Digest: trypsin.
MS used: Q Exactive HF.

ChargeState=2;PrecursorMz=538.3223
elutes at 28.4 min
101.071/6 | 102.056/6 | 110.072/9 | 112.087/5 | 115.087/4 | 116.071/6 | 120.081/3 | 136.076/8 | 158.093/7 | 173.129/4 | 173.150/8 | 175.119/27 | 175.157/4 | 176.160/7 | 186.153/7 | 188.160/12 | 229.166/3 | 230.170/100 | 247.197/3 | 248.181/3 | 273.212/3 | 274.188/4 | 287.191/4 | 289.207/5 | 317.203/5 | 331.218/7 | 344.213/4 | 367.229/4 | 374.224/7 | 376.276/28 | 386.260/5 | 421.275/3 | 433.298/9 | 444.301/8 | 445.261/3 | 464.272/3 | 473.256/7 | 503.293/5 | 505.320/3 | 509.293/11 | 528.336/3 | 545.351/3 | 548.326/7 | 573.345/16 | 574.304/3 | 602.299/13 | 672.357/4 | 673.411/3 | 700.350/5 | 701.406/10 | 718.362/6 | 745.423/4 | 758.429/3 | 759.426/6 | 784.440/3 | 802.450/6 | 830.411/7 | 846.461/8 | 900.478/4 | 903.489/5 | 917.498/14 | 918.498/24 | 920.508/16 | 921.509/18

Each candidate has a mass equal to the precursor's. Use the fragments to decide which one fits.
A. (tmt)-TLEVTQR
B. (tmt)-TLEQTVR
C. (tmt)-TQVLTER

B

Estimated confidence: very strong
What each peak is: y1 +R at 175.119, y2 +V at 274.188, y4 +QT at 503.293, y6 +LE at 745.423, b1 +(tmt)-T at 331.218, b2 +L at 444.301, b3 +E at 573.345, b4 +Q at 701.406, b5 +T at 802.450, y1-NH3 at 158.093, b5-H2O at 784.440, a3 at 545.351, a4 at 673.411, Q immonium at 101.071, E immonium at 102.056, R-NH3 immonium at 112.087, whole tag at 230.170